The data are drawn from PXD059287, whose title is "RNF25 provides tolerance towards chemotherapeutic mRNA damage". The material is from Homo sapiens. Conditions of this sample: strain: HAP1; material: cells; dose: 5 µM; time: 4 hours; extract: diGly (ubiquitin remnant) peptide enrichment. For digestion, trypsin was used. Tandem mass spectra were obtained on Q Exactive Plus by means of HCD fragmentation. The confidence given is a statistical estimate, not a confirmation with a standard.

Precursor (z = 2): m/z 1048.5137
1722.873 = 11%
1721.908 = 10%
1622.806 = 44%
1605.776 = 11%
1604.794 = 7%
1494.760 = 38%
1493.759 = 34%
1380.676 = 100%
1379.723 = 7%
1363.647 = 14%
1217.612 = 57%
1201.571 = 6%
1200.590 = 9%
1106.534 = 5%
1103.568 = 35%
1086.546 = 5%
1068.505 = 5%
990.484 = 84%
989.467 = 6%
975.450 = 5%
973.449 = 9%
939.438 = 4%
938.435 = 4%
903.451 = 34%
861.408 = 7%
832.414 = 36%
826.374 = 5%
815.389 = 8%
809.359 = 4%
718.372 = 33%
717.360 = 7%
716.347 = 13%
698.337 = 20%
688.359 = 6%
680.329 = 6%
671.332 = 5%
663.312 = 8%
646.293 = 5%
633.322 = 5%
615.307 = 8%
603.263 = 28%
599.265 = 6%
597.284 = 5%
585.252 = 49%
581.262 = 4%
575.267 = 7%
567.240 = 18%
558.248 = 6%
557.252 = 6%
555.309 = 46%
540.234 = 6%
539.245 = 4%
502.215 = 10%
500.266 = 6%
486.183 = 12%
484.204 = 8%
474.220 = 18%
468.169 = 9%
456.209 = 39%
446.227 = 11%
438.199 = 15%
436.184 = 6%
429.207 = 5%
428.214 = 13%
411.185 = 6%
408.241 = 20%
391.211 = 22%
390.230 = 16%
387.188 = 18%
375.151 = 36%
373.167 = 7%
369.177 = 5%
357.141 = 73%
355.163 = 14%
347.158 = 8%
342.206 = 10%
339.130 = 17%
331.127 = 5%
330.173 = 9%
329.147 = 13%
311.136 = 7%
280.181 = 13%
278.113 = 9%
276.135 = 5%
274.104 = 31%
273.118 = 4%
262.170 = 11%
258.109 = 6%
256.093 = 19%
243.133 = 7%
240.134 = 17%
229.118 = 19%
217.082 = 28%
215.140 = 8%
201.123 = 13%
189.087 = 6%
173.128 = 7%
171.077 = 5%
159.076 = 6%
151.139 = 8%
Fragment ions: y1 = 151.139; internal GT = 159.076; internal TV-CO = 173.128; a2 = 189.087; internal TV = 201.123; internal EI-CO = 215.140; b2 = 217.082; internal VE = 229.118; internal EI = 243.133; b3-H2O = 256.093; internal QE = 258.109; y2-H2O = 262.170; internal SAN = 273.118; b3 = 274.104; internal FQ = 276.135; internal YN = 278.113; y2 = 280.181; internal VEI = 342.206; a4 = 347.158; b4-H2O = 357.141; b4 = 375.151; internal GTVE = 387.188; y3-H2O = 390.230; y3-NH3 = 391.211; y3 = 408.241; internal SANY = 436.184; a5 = 446.227; b5-H2O = 456.209; b5 = 474.220; y4 = 555.309; a6 = 575.267; b6-H2O = 585.252; b6 = 603.263; b7-H2O = 698.337; b7 = 716.347; y5 = 718.372; y6-NH3 = 815.389; y6 = 832.414; b8-H2O = 861.408; y7 = 903.451; y8-NH3 = 973.449; b9-H2O = 975.450; y17-NH3^2+ = 989.467; y8 = 990.484; y9-NH3 = 1086.546; y9 = 1103.568; b10 = 1106.534; y10-NH3 = 1200.590; y10 = 1217.612; y11-NH3 = 1363.647; y11 = 1380.676; y12 = 1493.759; y12 iso1 = 1494.760; y13-H2O = 1604.794; y13-NH3 = 1605.776; y13 = 1622.806
Possible identities: {"TDGTVEIYNLSANYFQEK[Label:2H(4)]": 0.99}
Modified residues: a SILAC label on K18 | Formula: C93H134[2H]4N22O33 | Intensity explained: 78% | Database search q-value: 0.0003 | Protein match: U3 small nucleolar RNA-associated protein 4 homolog (UTP4, Q969X6) | Protein positions: 36-53 | Species: Homo sapiens | Order not shown by the fragments: T1-D2